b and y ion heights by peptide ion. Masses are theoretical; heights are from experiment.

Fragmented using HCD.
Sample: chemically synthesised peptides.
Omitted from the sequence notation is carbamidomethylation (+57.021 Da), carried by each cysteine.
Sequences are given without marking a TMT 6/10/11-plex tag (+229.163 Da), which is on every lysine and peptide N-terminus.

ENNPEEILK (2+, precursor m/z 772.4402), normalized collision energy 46
359.213	100	b1
376.276	68	y1
473.256	80	b2
489.360	47	y2
587.299	80	b3
602.444	15	y3
684.351	12	b4
731.486	8	y4
813.394	30	b5
860.529	3	y5
942.437	25	b6
957.582	8	y6
1055.521	2	b7

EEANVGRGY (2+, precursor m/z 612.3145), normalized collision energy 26
182.081	7	y1
239.103	19	y2
359.213	22	b1
452.225	6	y4
488.255	30	b2
493.267	100	b7^2
521.778	26	b8^2
551.294	8	y5
559.292	30	b3
665.337	6	y6
673.335	37	b4
736.374	36	y7
772.404	39	b5
829.425	16	b6
865.416	31	y8

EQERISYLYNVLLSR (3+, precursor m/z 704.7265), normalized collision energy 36
175.119	100	y1
262.151	14	y2
359.213	29	b1
375.235	14	y3
386.711	43	b4^2
487.271	29	b2
488.319	29	y4
568.301	14	b7^2
587.388	29	y5
616.314	29	b3
624.843	29	b8^2
701.430	43	y6
763.396	71	b10^2
812.930	29	b11^2
864.494	57	y7
869.472	43	b12^2
969.530	14	b14^2
977.578	29	y8
1227.673	14	y10

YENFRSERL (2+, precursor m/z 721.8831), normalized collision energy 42
132.102	7	y1
288.203	63	y2
393.234	85	b1
417.246	13	y3
461.249	11	y7^2
470.248	37	b5^2
504.278	30	y4
513.764	9	b6^2
522.276	87	b2
578.285	41	b7^2
636.319	100	b3
656.336	59	b8^2
660.379	4	y5
783.387	50	b4
807.447	7	y6
921.490	9	y7
939.489	9	b5
1155.563	54	b7